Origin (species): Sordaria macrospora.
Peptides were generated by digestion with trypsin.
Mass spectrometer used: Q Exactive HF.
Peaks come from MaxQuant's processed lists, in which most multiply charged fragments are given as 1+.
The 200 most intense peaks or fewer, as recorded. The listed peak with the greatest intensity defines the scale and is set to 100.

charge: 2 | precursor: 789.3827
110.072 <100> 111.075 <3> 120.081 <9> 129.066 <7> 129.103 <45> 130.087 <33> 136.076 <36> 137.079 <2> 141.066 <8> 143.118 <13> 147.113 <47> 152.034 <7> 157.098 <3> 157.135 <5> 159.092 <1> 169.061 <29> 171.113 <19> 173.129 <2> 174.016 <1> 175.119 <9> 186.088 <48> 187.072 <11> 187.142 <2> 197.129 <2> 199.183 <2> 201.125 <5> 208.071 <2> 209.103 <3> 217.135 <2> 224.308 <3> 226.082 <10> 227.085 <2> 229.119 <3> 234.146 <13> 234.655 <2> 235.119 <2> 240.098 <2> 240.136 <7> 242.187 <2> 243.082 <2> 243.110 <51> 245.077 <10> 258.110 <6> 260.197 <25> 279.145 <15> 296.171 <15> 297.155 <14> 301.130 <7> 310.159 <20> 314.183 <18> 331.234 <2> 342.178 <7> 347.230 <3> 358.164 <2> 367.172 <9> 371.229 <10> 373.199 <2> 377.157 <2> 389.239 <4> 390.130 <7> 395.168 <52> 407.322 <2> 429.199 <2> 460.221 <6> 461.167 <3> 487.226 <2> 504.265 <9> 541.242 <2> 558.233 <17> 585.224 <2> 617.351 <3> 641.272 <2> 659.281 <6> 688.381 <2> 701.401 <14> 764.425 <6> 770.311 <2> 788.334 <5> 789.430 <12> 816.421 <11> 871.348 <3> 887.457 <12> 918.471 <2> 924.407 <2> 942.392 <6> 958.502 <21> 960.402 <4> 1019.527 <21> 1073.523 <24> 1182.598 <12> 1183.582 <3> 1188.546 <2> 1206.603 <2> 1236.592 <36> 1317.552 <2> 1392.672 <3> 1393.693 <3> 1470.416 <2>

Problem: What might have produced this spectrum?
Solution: GQGVYDAADK[Biotin]LSK (90%)

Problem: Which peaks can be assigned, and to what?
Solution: b3 (243.110); b2 (186.088); y1 (147.113); y1-H2O (129.103); imm(Y) (136.076); y9 (1236.592); y1-NH3 (130.087); b2-NH3 (169.061); y8 (1073.523); y7 (958.502); a4 (314.183); y4 (701.401); y2 (234.146); y6 (887.457); y5 (816.421); b3-NH3 (226.082); b4 (342.178); internal DAA (258.110); y3 (347.230); y11 (1392.672); b3-NH3 iso1 (227.085); internal ADK[Biotin] (541.242); imm(Y) iso1 (137.079); b5-H2O (487.226)